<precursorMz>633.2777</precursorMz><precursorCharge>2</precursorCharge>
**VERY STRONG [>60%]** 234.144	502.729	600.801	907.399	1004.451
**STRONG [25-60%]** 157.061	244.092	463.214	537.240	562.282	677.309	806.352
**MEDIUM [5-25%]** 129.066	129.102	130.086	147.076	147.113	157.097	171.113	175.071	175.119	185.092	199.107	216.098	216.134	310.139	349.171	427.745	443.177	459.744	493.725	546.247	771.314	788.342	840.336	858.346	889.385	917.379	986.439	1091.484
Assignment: SSSPTEDVNDSK - very high, 99%
PTMs: none; Calculated monoisotopic mass: 1264.5419 Da; Share of listed intensity explained: 82%; Bond coverage: 10 of 11; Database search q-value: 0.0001; From protein: Letm1 RBD domain-containing protein (Mp_6g02540, A0AAF6BMT4); Measured neutral mass: 1264.541 Da
Fragment ions:
mz,ion
147.113,y(1)
234.144,y(2)
349.171,y(3)
463.214,y(4)
562.282,y(5)
677.309,y(6)
806.352,y(7)
907.399,y(8)
1004.451,y(9)
502.729,y(9)++
1091.484,y(10)
546.247,y(10)++
175.071,b(2)
917.379,b(9)
129.102,y(1)-H2O
130.086,y(1)-NH3
216.134,y(2)-H2O
788.342,y(7)-H2O
889.385,y(8)-H2O
986.439,y(9)-H2O
493.725,y(9)-H2O++
537.240,y(10)-H2O++
157.061,b(2)-H2O
244.092,b(3)-H2O
147.076,a(2)
157.097,int(SP-CO)
171.113,int(PT-CO)
185.092,int(SP)
199.107,int(PT)
443.177,int(PTED)

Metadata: Source organism: Marchantia polymorpha. The peptides come from proteins digested with trypsin. MS instrument: Orbitrap Exploris 480 | fragmentation: HCD.